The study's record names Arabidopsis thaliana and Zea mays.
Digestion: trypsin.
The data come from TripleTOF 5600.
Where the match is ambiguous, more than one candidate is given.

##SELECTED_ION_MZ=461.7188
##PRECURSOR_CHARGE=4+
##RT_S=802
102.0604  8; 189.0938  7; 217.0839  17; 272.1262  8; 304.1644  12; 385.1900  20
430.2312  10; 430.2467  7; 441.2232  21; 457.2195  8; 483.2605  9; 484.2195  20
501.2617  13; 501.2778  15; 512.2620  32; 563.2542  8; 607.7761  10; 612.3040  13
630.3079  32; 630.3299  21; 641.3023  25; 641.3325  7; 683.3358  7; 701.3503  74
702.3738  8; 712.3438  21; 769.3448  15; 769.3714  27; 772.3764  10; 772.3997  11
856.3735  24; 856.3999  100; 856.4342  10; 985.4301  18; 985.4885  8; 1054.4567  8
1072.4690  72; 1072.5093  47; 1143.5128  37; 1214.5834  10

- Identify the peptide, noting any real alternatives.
  #1 TKEAAEAASESGAEAHER - almost certain, 99%

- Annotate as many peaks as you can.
  217.0839 -> SE internal, 272.1262 -> EAA internal, 304.1644 -> y(2)+, 385.1900 -> y(7)++, 430.2312 -> b(4)+, 441.2232 -> y(3)+, 457.2195 -> precursor-H2O++++, 483.2605 -> b(5)-H2O+, 484.2195 -> y(9)-H2O++, 501.2617 -> b(5)+, 512.2620 -> y(4)+, 563.2542 -> y(11)-H2O++, 607.7761 -> y(12)++, 612.3040 -> b(6)-H2O+, 630.3079 -> b(6)+, 641.3023 -> y(5)+, 683.3358 -> b(7)-H2O+, 701.3503 -> b(7)+, 712.3438 -> y(6)+, 769.3714 -> y(7)+, 772.3764 -> b(8)+, 856.3999 -> y(8)+, 985.4301 -> y(9)+, 1054.4567 -> y(10)-H2O+, 1072.4690 -> y(10)+, 1143.5128 -> y(11)+

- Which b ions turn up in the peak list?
  b4, b5, b6, b7 and b8.

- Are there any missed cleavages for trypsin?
  The missed-cleavage count is 1, with no cut after K2.

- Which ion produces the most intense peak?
  Peak at m/z 856.3999, assigned y(8)+: the last 8 residues (SGAEAHER), charge 1+.

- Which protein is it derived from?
  Embryonic protein DC-8 (ZEAMMB73_Zm00001d027832, A0A1D6JQ00, Zea mays), residues 180 to 197; it is shared, with other genes numbering 2.